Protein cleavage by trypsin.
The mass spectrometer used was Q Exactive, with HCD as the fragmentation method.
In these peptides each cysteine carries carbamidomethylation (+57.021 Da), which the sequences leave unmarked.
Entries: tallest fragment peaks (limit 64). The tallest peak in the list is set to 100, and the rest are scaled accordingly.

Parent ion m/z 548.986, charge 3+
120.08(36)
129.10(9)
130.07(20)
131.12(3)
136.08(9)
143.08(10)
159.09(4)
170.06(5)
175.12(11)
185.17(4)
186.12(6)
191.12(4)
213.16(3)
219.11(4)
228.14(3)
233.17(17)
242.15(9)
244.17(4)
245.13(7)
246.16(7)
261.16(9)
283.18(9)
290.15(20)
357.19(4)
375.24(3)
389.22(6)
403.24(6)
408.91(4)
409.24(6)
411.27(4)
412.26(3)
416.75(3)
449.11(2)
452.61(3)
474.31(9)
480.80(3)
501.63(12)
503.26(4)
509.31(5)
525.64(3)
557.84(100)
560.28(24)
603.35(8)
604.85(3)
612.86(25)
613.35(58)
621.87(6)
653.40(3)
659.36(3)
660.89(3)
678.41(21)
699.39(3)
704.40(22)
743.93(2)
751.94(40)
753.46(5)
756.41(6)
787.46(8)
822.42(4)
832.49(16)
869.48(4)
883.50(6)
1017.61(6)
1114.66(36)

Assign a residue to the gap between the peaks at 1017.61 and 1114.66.
The observed gap, 97.05, agrees with the residue mass of proline (P), 97.05.

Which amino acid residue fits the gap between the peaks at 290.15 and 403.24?
The gap amounts to 113.09; the matching residue is leucine or isoleucine (L/I) at residue mass 113.08.

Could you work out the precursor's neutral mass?
Mass (neutral) 1643.936 Da, computed as (m/z − 1.00728) × 3.

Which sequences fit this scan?
AAFLQPGKKTESLVR
How sure: firm

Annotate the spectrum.
imm F (120.08), b2 (143.08), y1 (175.12), internal-LV-28 (185.17), internal-GK (186.12), internal-AF-28 (191.12), internal-LV (213.16), internal-AF (219.11), internal-FL-28 (233.17), internal-LQ (242.15), internal-FL (261.16), internal-PGK (283.18), b3 (290.15), a4 (375.24), internal-FLQ (389.22), b4 (403.24), internal-PGKK (411.27), y7(2+) (416.75), y12(3+) (452.61), y4 (474.31), y8(2+) (480.80), y13(3+) (501.63), y9(2+) (509.31), y10(2+) (557.84), y5 (603.35), y11-18(2+) (612.86), y11-17(2+) (613.35), y11(2+) (621.87), y12(2+) (678.41), y6 (704.40), y13(2+) (751.94), y14(2+) (787.46), y7 (832.49), y9 (1017.61), y10 (1114.66)